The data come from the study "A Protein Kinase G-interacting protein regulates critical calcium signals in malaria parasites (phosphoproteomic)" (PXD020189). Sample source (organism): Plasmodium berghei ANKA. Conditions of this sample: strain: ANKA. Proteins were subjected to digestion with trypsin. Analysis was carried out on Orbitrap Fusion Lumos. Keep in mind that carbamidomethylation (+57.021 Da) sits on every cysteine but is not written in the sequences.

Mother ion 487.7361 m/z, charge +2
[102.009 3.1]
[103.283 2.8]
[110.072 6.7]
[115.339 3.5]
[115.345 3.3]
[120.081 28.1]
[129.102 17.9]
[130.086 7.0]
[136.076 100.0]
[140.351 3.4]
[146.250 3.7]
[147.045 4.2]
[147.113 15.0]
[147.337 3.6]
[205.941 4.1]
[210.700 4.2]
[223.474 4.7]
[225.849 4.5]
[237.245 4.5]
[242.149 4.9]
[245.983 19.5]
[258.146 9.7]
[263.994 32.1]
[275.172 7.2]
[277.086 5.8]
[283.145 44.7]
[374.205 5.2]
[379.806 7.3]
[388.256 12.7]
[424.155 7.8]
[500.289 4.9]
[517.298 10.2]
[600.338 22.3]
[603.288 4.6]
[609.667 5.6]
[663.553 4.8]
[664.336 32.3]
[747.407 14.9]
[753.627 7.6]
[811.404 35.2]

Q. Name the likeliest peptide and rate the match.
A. YFM[Oxidation]ELQK (99%)

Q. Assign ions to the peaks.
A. 120.08 immonium F, 129.10 y1-H2O, 130.09 y1-NH3, 136.08 immonium Y, 147.11 y1, 242.15 internal LQ, 258.15 y2-NH3, 275.17 y2, 277.09 internal M[Oxidation]E, 283.15 a2, 388.26 y3, 424.16 internal FM[Oxidation]E, 517.30 y4, 600.34 y5-CH4SO, 664.34 y5, 747.41 y6-CH4SO, 811.40 y6

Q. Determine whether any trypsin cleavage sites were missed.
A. No site was missed.

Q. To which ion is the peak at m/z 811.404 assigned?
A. The peak at m/z 811.404 is y6: the last 6 residues (FMELQK), charge 1+.